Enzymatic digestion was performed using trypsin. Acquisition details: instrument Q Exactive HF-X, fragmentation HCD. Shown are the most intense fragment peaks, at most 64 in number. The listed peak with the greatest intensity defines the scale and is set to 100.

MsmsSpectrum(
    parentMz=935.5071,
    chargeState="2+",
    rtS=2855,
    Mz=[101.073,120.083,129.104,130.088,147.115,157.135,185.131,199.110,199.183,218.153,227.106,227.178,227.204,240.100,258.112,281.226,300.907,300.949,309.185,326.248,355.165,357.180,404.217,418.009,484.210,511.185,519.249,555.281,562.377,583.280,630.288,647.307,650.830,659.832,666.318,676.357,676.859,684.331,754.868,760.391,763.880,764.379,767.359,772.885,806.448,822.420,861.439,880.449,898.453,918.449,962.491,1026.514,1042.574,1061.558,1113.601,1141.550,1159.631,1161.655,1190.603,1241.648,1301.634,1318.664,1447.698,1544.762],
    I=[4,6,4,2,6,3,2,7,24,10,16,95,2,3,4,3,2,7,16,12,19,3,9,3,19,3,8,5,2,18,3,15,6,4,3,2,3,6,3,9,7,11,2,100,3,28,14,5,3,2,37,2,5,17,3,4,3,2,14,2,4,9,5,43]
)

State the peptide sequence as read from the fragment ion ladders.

Taking the precursor at m/z 935.5071 with its charge of 2+, we get a neutral mass of 1869.000 Da.

y series | from C-terminus | start H2O + H+ (19.018):
y1 147.115: +128.097 = K
y2 218.153: +71.038 = A
y 404.217: +186.064 = a gap consistent with W, or A + D, or E + G
y 519.249: +115.032 = D
y 647.307: +128.058 = Q
y 760.391: +113.084 = L/I
y 861.439: +101.048 = T
y 962.491: +101.052 = T
y 1061.558: +99.067 = V
y 1190.603: +129.045 = E
y 1318.664: +128.061 = Q
y 1447.698: +129.034 = E
y 1544.762: +97.064 = P
From the end of the y ladder to the whole peptide (MH+): 325.24 = unidentified residues

From the N-terminus, the b series, with one proton (1.007) as its origin:
b2 227.178: +226.171 = a gap consistent with L/I + L/I
b3 326.248: +99.070 = V

Combined: [gap 226.171]VPEQEVTTLQD[gap 186.064]AK. These steps give only the mass of each gap. L stands for leucine or isoleucine, which have the same mass.

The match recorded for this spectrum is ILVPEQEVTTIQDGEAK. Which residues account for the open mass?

226.171 = IL (calculated 226.168)
186.064 = GE (calculated 186.064)
The peptide's calculated mass is 1868.973 Da.

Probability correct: 99%
Marked peaks: 147.115 [y1]; 218.153 [y2]; 404.217 [y4]; 519.249 [y5]; 647.307 [y6]; 760.391 [y7]; 861.439 [y8]; 962.491 [y9]; 1061.558 [y10]; 1190.603 [y11]; 1318.664 [y12]; 659.832 [y12++]; 1447.698 [y13]; 1544.762 [y14]; 772.885 [y14++]; 822.420 [y15++]; 227.178 [b2]; 326.248 [b3]; 129.104 [y1-H2O]; 130.088 [y1-NH3]; 1301.634 [y12-NH3]; 650.830 [y12-H2O++]; 763.880 [y14-H2O++]; 764.379 [y14-NH3++]; 199.183 [a2]; 199.110 [int. PE-CO]; 227.106 [int. PE]; 240.100 [int. EQ-H2O]; 258.112 [int. EQ]; 355.165 [int. PEQ]; 357.180 [int. QEV]; 484.210 [int. PEQE]; 583.280 [int. PEQEV]; 684.331 [int. PEQEVT]; 101.073 [Imm-Q]